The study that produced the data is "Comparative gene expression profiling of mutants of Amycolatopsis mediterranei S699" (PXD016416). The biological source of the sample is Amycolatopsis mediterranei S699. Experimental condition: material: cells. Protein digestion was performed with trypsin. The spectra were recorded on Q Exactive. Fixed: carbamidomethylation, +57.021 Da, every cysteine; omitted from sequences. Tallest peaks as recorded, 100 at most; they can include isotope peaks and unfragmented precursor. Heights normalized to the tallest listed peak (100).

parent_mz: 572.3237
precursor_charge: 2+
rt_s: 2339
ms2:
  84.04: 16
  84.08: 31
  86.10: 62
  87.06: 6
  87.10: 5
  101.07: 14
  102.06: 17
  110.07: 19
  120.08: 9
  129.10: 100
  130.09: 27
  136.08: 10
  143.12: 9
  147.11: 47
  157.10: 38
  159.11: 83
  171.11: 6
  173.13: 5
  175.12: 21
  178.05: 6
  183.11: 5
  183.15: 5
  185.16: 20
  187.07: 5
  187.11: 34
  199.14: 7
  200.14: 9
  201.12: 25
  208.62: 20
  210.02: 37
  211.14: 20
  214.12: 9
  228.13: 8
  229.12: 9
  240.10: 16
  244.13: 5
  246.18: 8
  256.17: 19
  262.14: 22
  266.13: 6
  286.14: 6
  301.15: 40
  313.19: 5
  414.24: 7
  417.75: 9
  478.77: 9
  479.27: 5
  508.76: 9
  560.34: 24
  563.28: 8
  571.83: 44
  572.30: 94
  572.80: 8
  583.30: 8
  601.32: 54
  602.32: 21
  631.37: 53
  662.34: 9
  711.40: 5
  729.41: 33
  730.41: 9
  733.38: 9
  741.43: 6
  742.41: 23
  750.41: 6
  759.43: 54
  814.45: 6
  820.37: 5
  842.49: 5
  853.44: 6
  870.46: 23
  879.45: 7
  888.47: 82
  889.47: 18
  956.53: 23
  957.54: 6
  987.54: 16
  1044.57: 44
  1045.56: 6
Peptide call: VGVEQANSLVK (confidence 0.99)
Modifications: none
Molecular formula: C49H86N14O17
Theoretical neutral mass: 1142.6295 Da
Explained intensity: 48%
Backbone bonds with an ion: 8 of 10
From protein: Sugar ABC transporter periplasmic protein (RAM_22435, A0A9R0NYK4)
Peaks accounted for:
| m/z | ion |
|---|---|
| 129.10 | a2 |
| 888.47 | y8 |
| 86.10 | immonium L/I |
| 759.43 | y7 |
| 631.37 | y6 |
| 147.11 | y1 |
| 1044.57 | y10 |
| 157.10 | b2 |
| 84.08 | immonium K-NH3 |
| 130.09 | y1-NH3 |
| 201.12 | int. SL |
| 560.34 | y5 |
| 742.41 | y7-NH3 |
| 870.46 | y8-H2O |
| 256.17 | b3 |
| 889.47 | y8 iso1 |
| 102.06 | immonium E |
| 987.54 | y9 |
| 84.04 | immonium E-H2O |
| 101.07 | immonium Q |
| 229.12 | int. VE |
| 246.18 | y2 |
| 87.06 | immonium N |
| 741.43 | y7-H2O |
| 1045.56 | y10 iso1 |
| 286.14 | int. GVE |
| 173.13 | int. SL-CO |
| 87.10 | immonium L/I iso1 |
| 183.11 | int. SL-H2O |